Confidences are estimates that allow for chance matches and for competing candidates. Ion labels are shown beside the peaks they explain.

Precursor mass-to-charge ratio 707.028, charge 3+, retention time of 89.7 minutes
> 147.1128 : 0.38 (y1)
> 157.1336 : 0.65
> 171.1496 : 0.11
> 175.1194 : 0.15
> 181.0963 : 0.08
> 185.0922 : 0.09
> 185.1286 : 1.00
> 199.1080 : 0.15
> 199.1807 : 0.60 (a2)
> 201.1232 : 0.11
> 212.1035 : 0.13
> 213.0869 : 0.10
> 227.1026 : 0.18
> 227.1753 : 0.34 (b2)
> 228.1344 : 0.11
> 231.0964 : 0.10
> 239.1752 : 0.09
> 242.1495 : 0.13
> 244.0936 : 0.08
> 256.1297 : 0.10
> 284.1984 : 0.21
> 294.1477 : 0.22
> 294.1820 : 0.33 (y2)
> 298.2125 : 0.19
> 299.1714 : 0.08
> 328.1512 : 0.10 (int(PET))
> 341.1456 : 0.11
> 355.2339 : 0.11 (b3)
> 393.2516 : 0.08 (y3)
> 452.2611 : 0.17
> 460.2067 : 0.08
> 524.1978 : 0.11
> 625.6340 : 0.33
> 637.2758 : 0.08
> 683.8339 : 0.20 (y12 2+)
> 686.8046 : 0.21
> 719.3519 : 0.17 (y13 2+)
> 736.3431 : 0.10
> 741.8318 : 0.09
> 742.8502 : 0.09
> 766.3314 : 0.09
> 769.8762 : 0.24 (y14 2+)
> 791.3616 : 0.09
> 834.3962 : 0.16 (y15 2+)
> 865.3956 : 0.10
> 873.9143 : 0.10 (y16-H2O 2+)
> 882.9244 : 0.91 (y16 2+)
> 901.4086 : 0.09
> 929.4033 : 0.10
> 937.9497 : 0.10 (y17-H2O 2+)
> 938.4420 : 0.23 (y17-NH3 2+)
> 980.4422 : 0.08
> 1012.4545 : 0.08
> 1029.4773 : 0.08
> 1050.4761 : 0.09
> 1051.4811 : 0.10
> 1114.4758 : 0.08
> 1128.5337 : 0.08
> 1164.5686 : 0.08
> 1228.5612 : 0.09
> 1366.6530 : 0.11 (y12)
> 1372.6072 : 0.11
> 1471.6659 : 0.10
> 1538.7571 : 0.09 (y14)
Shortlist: {"LLQPETASGDVNRSEEVFK": 0.99}
Monoisotopic mass: 2118.0593 Da | Matched intensity: 38% | Bonds covered: 9 of 18 | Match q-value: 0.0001 | Species: Caenorhabditis elegans

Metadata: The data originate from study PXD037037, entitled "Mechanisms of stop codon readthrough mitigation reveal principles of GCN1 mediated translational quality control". The study covers Caenorhabditis elegans and Homo sapiens. Digest: trypsin. MS/MS on Q Exactive HF, fragmentation by HCD.